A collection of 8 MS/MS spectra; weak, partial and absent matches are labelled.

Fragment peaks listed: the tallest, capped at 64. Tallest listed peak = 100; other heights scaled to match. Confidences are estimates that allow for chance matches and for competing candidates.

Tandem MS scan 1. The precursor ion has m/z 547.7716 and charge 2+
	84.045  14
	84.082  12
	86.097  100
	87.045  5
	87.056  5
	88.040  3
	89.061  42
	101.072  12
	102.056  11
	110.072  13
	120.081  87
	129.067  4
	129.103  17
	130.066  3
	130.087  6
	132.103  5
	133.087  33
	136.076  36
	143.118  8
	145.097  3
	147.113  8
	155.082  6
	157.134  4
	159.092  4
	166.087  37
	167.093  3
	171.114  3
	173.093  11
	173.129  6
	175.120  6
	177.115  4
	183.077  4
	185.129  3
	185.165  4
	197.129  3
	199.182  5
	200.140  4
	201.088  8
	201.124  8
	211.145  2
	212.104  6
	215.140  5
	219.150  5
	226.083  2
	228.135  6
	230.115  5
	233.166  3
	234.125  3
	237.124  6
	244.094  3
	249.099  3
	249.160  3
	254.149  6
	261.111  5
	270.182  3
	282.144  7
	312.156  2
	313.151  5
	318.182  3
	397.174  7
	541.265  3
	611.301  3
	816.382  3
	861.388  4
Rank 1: EAVDLTQTAF
P(correct): 0.25
Peaks accounted for:
	84.045  14 = immonium E-18
	84.082  12 = ?
	86.097  100 = immonium L/I
	87.045  5 = ?
	87.056  5 = ?
	88.040  3 = immonium D
	89.061  42 = ?
	101.072  12 = immonium Q
	102.056  11 = a1
	110.072  13 = ?
	120.081  87 = immonium F
	129.067  4 = ?
	129.103  17 = ?
	130.066  3 = ?
	130.087  6 = ?
	132.103  5 = ?
	133.087  33 = ?
	136.076  36 = ?
	143.118  8 = internal-AV-28
	145.097  3 = ?
	147.113  8 = ?
	155.082  6 = ?
	157.134  4 = ?
	159.092  4 = ?
	166.087  37 = y1
	167.093  3 = ?
	171.114  3 = internal-AV
	173.093  11 = a2
	173.129  6 = ?
	175.120  6 = ?
	177.115  4 = ?
	183.077  4 = b2-18
	185.129  3 = ?
	185.165  4 = ?
	197.129  3 = internal-LT-18
	199.182  5 = ?
	200.140  4 = ?
	201.088  8 = b2
	201.124  8 = ?
	211.145  2 = ?
	212.104  6 = internal-TQ-18
	215.140  5 = internal-LT
	219.150  5 = ?
	226.083  2 = ?
	228.135  6 = ?
	230.115  5 = internal-TQ
	233.166  3 = ?
	234.125  3 = ?
	237.124  6 = y2
	244.094  3 = ?
	249.099  3 = ?
	249.160  3 = ?
	254.149  6 = ?
	261.111  5 = ?
	270.182  3 = ?
	282.144  7 = b3-18
	312.156  2 = ?
	313.151  5 = ?
	318.182  3 = ?
	397.174  7 = b4-18
	541.265  3 = ?
	611.301  3 = b6-18
	816.382  3 = ?
	861.388  4 = ?

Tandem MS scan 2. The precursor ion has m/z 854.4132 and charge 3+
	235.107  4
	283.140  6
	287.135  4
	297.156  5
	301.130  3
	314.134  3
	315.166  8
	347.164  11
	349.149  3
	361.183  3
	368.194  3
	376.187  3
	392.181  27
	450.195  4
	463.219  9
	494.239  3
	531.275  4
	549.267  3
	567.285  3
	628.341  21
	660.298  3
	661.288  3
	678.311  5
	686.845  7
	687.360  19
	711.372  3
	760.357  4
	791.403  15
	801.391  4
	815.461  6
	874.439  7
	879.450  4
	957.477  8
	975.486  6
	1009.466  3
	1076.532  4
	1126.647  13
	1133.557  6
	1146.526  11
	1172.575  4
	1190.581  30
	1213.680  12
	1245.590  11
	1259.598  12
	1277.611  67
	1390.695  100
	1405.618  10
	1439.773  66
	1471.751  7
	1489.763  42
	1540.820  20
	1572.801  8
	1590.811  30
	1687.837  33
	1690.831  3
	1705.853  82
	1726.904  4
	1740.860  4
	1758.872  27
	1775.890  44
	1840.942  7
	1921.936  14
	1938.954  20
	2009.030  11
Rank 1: NATFTFTWAFQRTNQGQDNRR as its M+2 isotope
P(correct): 0.45
Peaks accounted for:
	235.107  4 = ?
	283.140  6 = ?
	287.135  4 = b3
	297.156  5 = ?
	301.130  3 = ?
	314.134  3 = ?
	315.166  8 = ?
	347.164  11 = ?
	349.149  3 = ?
	361.183  3 = ?
	368.194  3 = ?
	376.187  3 = ?
	392.181  27 = ?
	450.195  4 = ?
	463.219  9 = ?
	494.239  3 = y8^2
	531.275  4 = ?
	549.267  3 = ?
	567.285  3 = ?
	628.341  21 = ?
	660.298  3 = ?
	661.288  3 = ?
	678.311  5 = ?
	686.845  7 = y11^2
	687.360  19 = ?
	711.372  3 = ?
	760.357  4 = ?
	791.403  15 = ?
	801.391  4 = ?
	815.461  6 = ?
	874.439  7 = ?
	879.450  4 = ?
	957.477  8 = ?
	975.486  6 = ?
	1009.466  3 = ?
	1076.532  4 = ?
	1126.647  13 = ?
	1133.557  6 = ?
	1146.526  11 = ?
	1172.575  4 = ?
	1190.581  30 = ?
	1213.680  12 = ?
	1245.590  11 = ?
	1259.598  12 = ?
	1277.611  67 = ?
	1390.695  100 = ?
	1405.618  10 = ?
	1439.773  66 = ?
	1471.751  7 = ?
	1489.763  42 = ?
	1540.820  20 = ?
	1572.801  8 = y13-18
	1590.811  30 = y13
	1687.837  33 = ?
	1690.831  3 = ?
	1705.853  82 = ?
	1726.904  4 = ?
	1740.860  4 = ?
	1758.872  27 = y14-18
	1775.890  44 = ?
	1840.942  7 = ?
	1921.936  14 = ?
	1938.954  20 = ?
	2009.030  11 = ?

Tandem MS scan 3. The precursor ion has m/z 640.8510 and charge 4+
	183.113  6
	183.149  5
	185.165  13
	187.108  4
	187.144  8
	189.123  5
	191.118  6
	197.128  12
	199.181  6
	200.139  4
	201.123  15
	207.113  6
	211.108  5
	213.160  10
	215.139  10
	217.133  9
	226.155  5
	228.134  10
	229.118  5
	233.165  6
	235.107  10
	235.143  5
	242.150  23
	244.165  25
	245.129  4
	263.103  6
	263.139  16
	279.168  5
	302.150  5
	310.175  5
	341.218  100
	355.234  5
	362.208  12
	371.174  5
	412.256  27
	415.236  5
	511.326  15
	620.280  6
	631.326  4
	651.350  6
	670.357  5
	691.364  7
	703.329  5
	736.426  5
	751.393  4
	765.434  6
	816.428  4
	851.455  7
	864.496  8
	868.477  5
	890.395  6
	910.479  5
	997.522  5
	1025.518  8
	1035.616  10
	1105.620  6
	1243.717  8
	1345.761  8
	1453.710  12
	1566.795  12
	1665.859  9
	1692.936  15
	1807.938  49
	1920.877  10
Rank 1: AAVLWELH[Carbamidomethyl]KPFTIEDIEVAPPK
P(correct): 0.65
Runners-up: AAVLWELHK[Carbamidomethyl]PFTIEDIEVAPPK, probability 0.05
Peaks accounted for (best match):
	183.113  6 = ?
	183.149  5 = ?
	185.165  13 = internal-VL-28
	187.108  4 = ?
	187.144  8 = internal-TI-28
	189.123  5 = ?
	191.118  6 = ?
	197.128  12 = internal-TI-18
	199.181  6 = ?
	200.139  4 = ?
	201.123  15 = internal-DI-28
	207.113  6 = ?
	211.108  5 = ?
	213.160  10 = internal-VL
	215.139  10 = internal-TI
	217.133  9 = internal-PF-28
	226.155  5 = y2-18
	228.134  10 = ?
	229.118  5 = internal-DI
	233.165  6 = ?
	235.107  10 = ?
	235.143  5 = ?
	242.150  23 = b3
	244.165  25 = y2
	245.129  4 = internal-PF
	263.103  6 = ?
	263.139  16 = ?
	279.168  5 = ?
	302.150  5 = ?
	310.175  5 = ?
	341.218  100 = y3
	355.234  5 = b4
	362.208  12 = internal-FTI
	371.174  5 = ?
	412.256  27 = y4
	415.236  5 = ?
	511.326  15 = y5
	620.280  6 = ?
	631.326  4 = ?
	651.350  6 = ?
	670.357  5 = b6
	691.364  7 = ?
	703.329  5 = internal-PFTIED
	736.426  5 = y7-17
	751.393  4 = ?
	765.434  6 = b7-18
	816.428  4 = ?
	851.455  7 = y8-17
	864.496  8 = ?
	868.477  5 = y8
	890.395  6 = ?
	910.479  5 = ?
	997.522  5 = y9
	1025.518  8 = ?
	1035.616  10 = ?
	1105.620  6 = b9
	1243.717  8 = ?
	1345.761  8 = ?
	1453.710  12 = ?
	1566.795  12 = ?
	1665.859  9 = ?
	1692.936  15 = ?
	1807.938  49 = b15
	1920.877  10 = ?

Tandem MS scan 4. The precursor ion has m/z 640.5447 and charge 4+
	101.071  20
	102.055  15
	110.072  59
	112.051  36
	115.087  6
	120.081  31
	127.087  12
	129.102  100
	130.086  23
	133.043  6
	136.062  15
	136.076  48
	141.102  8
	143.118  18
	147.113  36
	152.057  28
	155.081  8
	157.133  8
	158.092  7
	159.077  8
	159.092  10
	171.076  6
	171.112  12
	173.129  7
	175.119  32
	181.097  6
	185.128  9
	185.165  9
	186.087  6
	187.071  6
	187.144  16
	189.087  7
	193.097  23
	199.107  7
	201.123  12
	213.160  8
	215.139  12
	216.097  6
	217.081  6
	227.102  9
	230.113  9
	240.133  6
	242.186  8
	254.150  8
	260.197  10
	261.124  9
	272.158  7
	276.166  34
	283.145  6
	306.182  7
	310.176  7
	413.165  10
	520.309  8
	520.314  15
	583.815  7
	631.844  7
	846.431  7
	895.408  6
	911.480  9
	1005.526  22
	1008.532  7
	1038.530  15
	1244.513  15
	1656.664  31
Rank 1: [Carbamidomethyl]-YC[Carbamidomethyl]RPESQEHPEADPGSAAPYLK
P(correct): 0.20
Runners-up: YC[Carbamidomethyl]RPESQEH[Carbamidomethyl]PEADPGSAAPYLK, probability 0.05
Peaks accounted for (best match):
	101.071  20 = immonium Q
	102.055  15 = immonium E
	110.072  59 = immonium H
	112.051  36 = ?
	115.087  6 = ?
	120.081  31 = ?
	127.087  12 = ?
	129.102  100 = y1-18
	130.086  23 = y1-17
	133.043  6 = immonium C(cam)
	136.062  15 = ?
	136.076  48 = immonium Y
	141.102  8 = ?
	143.118  18 = ?
	147.113  36 = y1
	152.057  28 = ?
	155.081  8 = ?
	157.133  8 = ?
	158.092  7 = ?
	159.077  8 = ?
	159.092  10 = ?
	171.076  6 = ?
	171.112  12 = ?
	173.129  7 = ?
	175.119  32 = ?
	181.097  6 = ?
	185.128  9 = ?
	185.165  9 = ?
	186.087  6 = ?
	187.071  6 = ?
	187.144  16 = ?
	189.087  7 = ?
	193.097  23 = a1
	199.107  7 = ?
	201.123  12 = ?
	213.160  8 = ?
	215.139  12 = ?
	216.097  6 = internal-GSA
	217.081  6 = ?
	227.102  9 = ?
	230.113  9 = internal-SAA
	240.133  6 = internal-AAP
	242.186  8 = y2-18
	254.150  8 = ?
	260.197  10 = y2
	261.124  9 = ?
	272.158  7 = ?
	276.166  34 = ?
	283.145  6 = ?
	306.182  7 = ?
	310.176  7 = ?
	413.165  10 = internal-PEAD
	520.309  8 = ?
	520.314  15 = y4
	583.815  7 = ?
	631.844  7 = ?
	846.431  7 = ?
	895.408  6 = ?
	911.480  9 = ?
	1005.526  22 = ?
	1008.532  7 = ?
	1038.530  15 = ?
	1244.513  15 = b9
	1656.664  31 = b13

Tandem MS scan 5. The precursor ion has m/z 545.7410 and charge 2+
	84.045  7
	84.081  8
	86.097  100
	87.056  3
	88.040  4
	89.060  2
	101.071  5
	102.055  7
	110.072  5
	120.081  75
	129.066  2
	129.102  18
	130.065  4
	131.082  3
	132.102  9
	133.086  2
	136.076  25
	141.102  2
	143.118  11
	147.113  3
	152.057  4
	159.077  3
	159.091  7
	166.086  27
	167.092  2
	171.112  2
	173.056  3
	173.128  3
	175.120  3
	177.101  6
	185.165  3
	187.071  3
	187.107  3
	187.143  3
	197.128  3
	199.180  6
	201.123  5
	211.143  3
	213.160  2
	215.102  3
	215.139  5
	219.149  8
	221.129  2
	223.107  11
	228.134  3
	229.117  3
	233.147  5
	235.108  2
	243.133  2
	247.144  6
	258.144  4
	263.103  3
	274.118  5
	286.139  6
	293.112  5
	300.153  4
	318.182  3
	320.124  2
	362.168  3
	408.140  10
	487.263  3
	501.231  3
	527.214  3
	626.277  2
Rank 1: YEDFVVDGF
P(correct): 0.35
Peaks accounted for:
	84.045  7 = immonium E-18
	84.081  8 = ?
	86.097  100 = ?
	87.056  3 = ?
	88.040  4 = immonium D
	89.060  2 = ?
	101.071  5 = ?
	102.055  7 = immonium E
	110.072  5 = ?
	120.081  75 = immonium F
	129.066  2 = ?
	129.102  18 = ?
	130.065  4 = ?
	131.082  3 = ?
	132.102  9 = ?
	133.086  2 = ?
	136.076  25 = immonium Y
	141.102  2 = ?
	143.118  11 = ?
	147.113  3 = ?
	152.057  4 = ?
	159.077  3 = ?
	159.091  7 = ?
	166.086  27 = y1
	167.092  2 = ?
	171.112  2 = ?
	173.056  3 = ?
	173.128  3 = ?
	175.120  3 = ?
	177.101  6 = ?
	185.165  3 = ?
	187.071  3 = ?
	187.107  3 = ?
	187.143  3 = ?
	197.128  3 = ?
	199.180  6 = ?
	201.123  5 = ?
	211.143  3 = ?
	213.160  2 = ?
	215.102  3 = ?
	215.139  5 = ?
	219.149  8 = ?
	221.129  2 = ?
	223.107  11 = y2
	228.134  3 = ?
	229.117  3 = ?
	233.147  5 = ?
	235.108  2 = ?
	243.133  2 = ?
	247.144  6 = ?
	258.144  4 = ?
	263.103  3 = ?
	274.118  5 = ?
	286.139  6 = ?
	293.112  5 = b2
	300.153  4 = ?
	318.182  3 = ?
	320.124  2 = y3-18
	362.168  3 = ?
	408.140  10 = b3
	487.263  3 = ?
	501.231  3 = ?
	527.214  3 = ?
	626.277  2 = ?

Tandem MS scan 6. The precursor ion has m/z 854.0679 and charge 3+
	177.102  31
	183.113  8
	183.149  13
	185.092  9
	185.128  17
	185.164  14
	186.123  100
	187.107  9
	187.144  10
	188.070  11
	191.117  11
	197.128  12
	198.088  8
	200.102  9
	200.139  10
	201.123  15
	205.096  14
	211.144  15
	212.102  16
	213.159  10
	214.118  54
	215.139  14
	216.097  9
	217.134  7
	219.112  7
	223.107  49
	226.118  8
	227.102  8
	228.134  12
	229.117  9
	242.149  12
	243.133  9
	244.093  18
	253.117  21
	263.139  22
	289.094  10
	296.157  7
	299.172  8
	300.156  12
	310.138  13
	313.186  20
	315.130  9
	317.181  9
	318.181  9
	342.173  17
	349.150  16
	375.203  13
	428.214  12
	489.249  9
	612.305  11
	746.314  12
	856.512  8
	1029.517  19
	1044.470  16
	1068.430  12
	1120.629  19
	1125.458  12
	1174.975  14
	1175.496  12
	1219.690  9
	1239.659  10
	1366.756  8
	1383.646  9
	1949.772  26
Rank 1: LADQC[Carbamidomethyl]TGLQGFLVFHSFGGGTGSGF
P(correct): 0.90
Molecular formula: C115H166N30O35S | Termini: one end was not made by the enzyme
Peaks accounted for:
	177.102  31 = ?
	183.113  8 = ?
	183.149  13 = ?
	185.092  9 = ?
	185.128  17 = b2
	185.164  14 = ?
	186.123  100 = ?
	187.107  9 = ?
	187.144  10 = ?
	188.070  11 = ?
	191.117  11 = ?
	197.128  12 = ?
	198.088  8 = ?
	200.102  9 = ?
	200.139  10 = ?
	201.123  15 = ?
	205.096  14 = y2-18
	211.144  15 = ?
	212.102  16 = ?
	213.159  10 = ?
	214.118  54 = ?
	215.139  14 = ?
	216.097  9 = ?
	217.134  7 = ?
	219.112  7 = ?
	223.107  49 = y2
	226.118  8 = ?
	227.102  8 = ?
	228.134  12 = ?
	229.117  9 = ?
	242.149  12 = ?
	243.133  9 = ?
	244.093  18 = ?
	253.117  21 = ?
	263.139  22 = ?
	289.094  10 = ?
	296.157  7 = ?
	299.172  8 = ?
	300.156  12 = b3
	310.138  13 = y3
	313.186  20 = ?
	315.130  9 = ?
	317.181  9 = ?
	318.181  9 = ?
	342.173  17 = ?
	349.150  16 = y4-18
	375.203  13 = ?
	428.214  12 = b4
	489.249  9 = ?
	612.305  11 = ?
	746.314  12 = b7
	856.512  8 = ?
	1029.517  19 = ?
	1044.470  16 = b10
	1068.430  12 = ?
	1120.629  19 = ?
	1125.458  12 = ?
	1174.975  14 = ?
	1175.496  12 = ?
	1219.690  9 = ?
	1239.659  10 = ?
	1366.756  8 = ?
	1383.646  9 = ?
	1949.772  26 = ?

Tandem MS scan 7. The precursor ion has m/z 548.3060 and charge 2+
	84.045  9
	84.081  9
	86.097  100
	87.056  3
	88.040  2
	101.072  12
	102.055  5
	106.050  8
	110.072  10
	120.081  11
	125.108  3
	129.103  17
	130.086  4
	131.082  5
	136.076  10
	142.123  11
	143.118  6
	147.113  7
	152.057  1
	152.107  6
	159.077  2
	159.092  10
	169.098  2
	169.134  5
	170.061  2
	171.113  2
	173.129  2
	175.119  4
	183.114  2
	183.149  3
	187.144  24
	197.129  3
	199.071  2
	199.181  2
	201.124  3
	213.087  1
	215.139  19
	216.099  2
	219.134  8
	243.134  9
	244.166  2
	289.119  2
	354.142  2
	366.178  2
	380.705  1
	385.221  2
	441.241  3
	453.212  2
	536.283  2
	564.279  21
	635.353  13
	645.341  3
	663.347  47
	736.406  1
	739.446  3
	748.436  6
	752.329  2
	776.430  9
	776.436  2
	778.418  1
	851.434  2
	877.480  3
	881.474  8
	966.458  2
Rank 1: LTPLSHEVIS
P(correct): 0.45
Peaks accounted for:
	84.045  9 = immonium E-18
	84.081  9 = ?
	86.097  100 = immonium L/I
	87.056  3 = ?
	88.040  2 = y1-18
	101.072  12 = ?
	102.055  5 = immonium E
	106.050  8 = y1
	110.072  10 = immonium H
	120.081  11 = ?
	125.108  3 = ?
	129.103  17 = ?
	130.086  4 = ?
	131.082  5 = ?
	136.076  10 = ?
	142.123  11 = ?
	143.118  6 = ?
	147.113  7 = ?
	152.057  1 = ?
	152.107  6 = ?
	159.077  2 = ?
	159.092  10 = ?
	169.098  2 = ?
	169.134  5 = ?
	170.061  2 = ?
	171.113  2 = ?
	173.129  2 = ?
	175.119  4 = ?
	183.114  2 = ?
	183.149  3 = ?
	187.144  24 = a2
	197.129  3 = b2-18
	199.071  2 = ?
	199.181  2 = ?
	201.124  3 = y2-18
	213.087  1 = ?
	215.139  19 = b2
	216.099  2 = ?
	219.134  8 = y2
	243.134  9 = ?
	244.166  2 = ?
	289.119  2 = ?
	354.142  2 = internal-SHE
	366.178  2 = internal-HEV
	380.705  1 = b7-18^2
	385.221  2 = ?
	441.241  3 = y8^2
	453.212  2 = internal-SHEV
	536.283  2 = ?
	564.279  21 = internal-PLSHE
	635.353  13 = ?
	645.341  3 = ?
	663.347  47 = internal-PLSHEV
	736.406  1 = ?
	739.446  3 = ?
	748.436  6 = ?
	752.329  2 = ?
	776.430  9 = ?
	776.436  2 = ?
	778.418  1 = ?
	851.434  2 = ?
	877.480  3 = b8
	881.474  8 = y8
	966.458  2 = ?

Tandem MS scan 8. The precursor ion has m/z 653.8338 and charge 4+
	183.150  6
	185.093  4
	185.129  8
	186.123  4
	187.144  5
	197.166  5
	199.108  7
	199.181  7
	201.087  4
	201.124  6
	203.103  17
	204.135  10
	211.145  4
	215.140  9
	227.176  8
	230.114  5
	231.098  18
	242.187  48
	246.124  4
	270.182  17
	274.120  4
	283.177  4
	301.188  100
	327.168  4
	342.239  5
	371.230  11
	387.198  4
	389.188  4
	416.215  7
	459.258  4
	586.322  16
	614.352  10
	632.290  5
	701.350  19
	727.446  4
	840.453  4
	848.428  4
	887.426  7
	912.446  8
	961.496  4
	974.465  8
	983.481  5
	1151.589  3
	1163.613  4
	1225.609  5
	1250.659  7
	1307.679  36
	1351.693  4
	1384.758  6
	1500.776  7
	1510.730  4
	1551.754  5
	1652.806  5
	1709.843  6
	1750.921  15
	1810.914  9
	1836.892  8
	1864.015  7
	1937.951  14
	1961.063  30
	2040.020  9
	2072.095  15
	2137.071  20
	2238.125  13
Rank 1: unknown

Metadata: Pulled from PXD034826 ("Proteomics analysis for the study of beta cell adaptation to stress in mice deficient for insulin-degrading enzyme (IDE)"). Taxon: Mus musculus. The proteins underwent trypsin digestion. Data acquired on timsTOF. Multiply charged fragments may be listed at their singly charged m/z, since the data were charge-deconvoluted.